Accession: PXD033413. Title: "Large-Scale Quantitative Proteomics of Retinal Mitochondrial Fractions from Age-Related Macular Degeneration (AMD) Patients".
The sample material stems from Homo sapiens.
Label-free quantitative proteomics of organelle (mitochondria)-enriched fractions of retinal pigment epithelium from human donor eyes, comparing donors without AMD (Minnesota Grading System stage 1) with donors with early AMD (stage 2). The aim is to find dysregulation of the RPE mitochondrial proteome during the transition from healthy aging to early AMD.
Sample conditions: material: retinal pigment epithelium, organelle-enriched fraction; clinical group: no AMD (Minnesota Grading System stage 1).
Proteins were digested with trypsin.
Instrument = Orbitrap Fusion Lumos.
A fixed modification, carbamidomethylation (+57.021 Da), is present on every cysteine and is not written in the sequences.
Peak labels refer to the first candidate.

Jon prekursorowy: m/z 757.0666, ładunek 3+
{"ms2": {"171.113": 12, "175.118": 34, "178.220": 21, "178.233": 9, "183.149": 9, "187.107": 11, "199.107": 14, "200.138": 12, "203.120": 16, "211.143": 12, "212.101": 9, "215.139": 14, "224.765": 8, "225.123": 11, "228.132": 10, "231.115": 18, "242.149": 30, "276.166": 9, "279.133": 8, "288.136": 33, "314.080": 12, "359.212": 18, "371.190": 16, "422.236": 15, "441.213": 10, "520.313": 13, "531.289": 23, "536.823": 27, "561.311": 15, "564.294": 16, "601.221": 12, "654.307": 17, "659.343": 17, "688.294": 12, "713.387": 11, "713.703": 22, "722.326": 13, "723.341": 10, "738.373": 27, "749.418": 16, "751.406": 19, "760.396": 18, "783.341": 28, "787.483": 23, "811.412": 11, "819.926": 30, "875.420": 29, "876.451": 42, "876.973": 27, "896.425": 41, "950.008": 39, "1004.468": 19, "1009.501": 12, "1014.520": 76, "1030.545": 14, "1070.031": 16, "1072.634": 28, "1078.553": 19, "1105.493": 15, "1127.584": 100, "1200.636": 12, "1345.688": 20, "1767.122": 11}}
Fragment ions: 175.12 [y1], 276.17 [y2], 561.31 [y4], 787.48 [y6], 1345.69 [y11], 751.41 [y12(2+)], 819.93 [y13(2+)], 950.01 [y15(2+)], 1014.52 [y16(2+)], 1078.55 [y17(2+)], 242.15 [b2], 371.19 [b3], 811.41 [y13-NH3(2+)], 1070.03 [y17-NH3(2+)], 225.12 [b2-NH3]
Candidates, best first:
  IQEFIHRPSMQDLLWVTR	firm
Mods: none; Monoisotopic mass: 2268.1837 Da; Backbone bonds with an ion: 10 of 17; Organism: Homo sapiens; Measured neutral mass: 2268.178 Da; Residues the ladder does not order: F4-I5, P8-D12, W15-V16